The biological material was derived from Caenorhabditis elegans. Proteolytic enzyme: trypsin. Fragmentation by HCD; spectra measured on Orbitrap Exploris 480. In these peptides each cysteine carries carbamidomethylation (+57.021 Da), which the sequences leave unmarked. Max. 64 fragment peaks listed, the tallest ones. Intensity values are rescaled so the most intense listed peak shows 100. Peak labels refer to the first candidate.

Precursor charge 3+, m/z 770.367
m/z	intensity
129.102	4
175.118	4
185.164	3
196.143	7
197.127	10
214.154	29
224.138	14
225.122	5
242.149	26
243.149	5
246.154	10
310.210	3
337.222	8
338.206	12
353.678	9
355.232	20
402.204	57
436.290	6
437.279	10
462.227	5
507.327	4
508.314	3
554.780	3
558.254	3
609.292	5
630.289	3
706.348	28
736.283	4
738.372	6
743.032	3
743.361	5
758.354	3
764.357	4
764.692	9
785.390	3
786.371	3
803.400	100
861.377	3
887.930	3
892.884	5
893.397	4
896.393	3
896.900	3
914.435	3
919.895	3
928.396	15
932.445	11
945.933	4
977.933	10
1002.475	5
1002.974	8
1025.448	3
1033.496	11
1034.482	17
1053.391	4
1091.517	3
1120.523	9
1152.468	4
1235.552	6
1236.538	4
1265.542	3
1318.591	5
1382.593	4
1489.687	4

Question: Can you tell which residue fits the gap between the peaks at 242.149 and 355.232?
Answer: The observed gap, 113.083, agrees with the residue mass of leucine or isoleucine (L/I), 113.084.

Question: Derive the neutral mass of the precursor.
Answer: 2308.079 Da, from (m/z − 1.00728) × 3.

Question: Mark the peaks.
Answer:
ion	m/z
y1+ +R	175.118
y2+ +A	246.154
y4+ +SE	462.227
y5+ +F	609.292
y6+ +P	706.348
y6++	353.678
y7+ +P	803.400
y7++	402.204
y8+ +E	932.445
y9+ +T	1033.496
y10+ +S	1120.523
y11+ +D	1235.552
y12+ +M(ox)	1382.593
y15++ +CNK	892.884
y16++ +A	928.396
y17++ +V	977.933
y18++ +I	1034.482
b2+ +QL	242.149
b3+ +I	355.232
y7-H2O+	785.390
y7-NH3+	786.371
y8-H2O+	914.435
y12-CH4SO+	1318.591
y16-CH4SO++	896.393
y16-NH3++	919.895
y17-CH4SO++	945.933
y18-CH4SO++	1002.475
b2-H2O+	224.138
b2-NH3+	225.122
b3-H2O+	337.222
b3-NH3+	338.206
b4-H2O+	436.290
b4-NH3+	437.279
b5-H2O+	507.327
b5-NH3+	508.314
b11-NH3++	630.289
a2+	214.154
parent-H2O+++	764.357
parent-NH3+++	764.692
int. PPFSE	558.254
y16-CH4SO++ iso1	896.900
y18-CH4SO++ iso1	1002.974

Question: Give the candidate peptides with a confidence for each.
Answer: {"QLIVACNKM(ox)DSTEPPFSEAR": "99%"}

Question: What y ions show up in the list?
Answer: y1, y2, y4, y5, y6, y7, y8, y9, y10, y11, y12, y15, y16, y17 and y18.

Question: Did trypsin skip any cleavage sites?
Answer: The count is 1, after K8.

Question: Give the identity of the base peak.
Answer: Assignment for m/z 803.400: y7+, i.e. the last 7 residues (PPFSEAR), charge 1+.